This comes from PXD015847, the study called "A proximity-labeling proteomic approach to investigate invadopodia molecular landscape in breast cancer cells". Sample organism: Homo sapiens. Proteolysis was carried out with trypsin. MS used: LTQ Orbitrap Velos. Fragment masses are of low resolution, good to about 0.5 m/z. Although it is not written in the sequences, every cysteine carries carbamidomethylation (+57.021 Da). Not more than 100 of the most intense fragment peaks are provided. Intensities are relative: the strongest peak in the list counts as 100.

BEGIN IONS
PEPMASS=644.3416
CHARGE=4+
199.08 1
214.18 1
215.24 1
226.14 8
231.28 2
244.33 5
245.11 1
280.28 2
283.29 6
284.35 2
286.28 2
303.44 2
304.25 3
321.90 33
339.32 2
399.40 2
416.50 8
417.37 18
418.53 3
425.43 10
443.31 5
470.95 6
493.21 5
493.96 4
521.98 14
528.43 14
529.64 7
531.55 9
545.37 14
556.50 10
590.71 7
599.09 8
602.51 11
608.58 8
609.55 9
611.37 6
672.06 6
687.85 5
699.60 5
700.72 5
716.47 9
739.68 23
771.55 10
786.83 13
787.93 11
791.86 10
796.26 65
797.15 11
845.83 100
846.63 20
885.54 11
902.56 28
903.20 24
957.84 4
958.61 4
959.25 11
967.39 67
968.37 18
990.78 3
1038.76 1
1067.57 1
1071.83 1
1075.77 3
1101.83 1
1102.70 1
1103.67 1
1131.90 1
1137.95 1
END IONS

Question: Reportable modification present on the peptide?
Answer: No, none to report.

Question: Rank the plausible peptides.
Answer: IANATRPTIHLCEIVNEPQLER, probability 99%

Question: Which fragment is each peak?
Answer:
mz,ion
845.83,b15++
967.39,b17++
796.26,b14++
321.90,y5++
902.56,b16++
739.68,b13++
417.37,y3
545.37,y4
528.43,y4-NH3
885.54,y7
771.55,y6
609.55,b6-H2O
1075.77,b10
418.53,y3 isotope
304.25,y2
399.40,y3-H2O

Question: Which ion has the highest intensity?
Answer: Ion b15++ is the peak at m/z 845.83: the first 15 residues (IANATRPTIHLCEIV), charge 2+.

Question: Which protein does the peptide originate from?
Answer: Dual E2 ubiquitin-conjugating enzyme/E3 ubiquitin-protein ligase BIRC6 (BIRC6, Q9NR09), residues 2361 to 2382.

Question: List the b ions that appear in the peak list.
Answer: b10, b13, b14, b15, b16 and b17.

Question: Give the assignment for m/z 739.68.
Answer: m/z 739.68 is assigned as b13++, that is, the first 13 residues (IANATRPTIHLCE), charge 2+.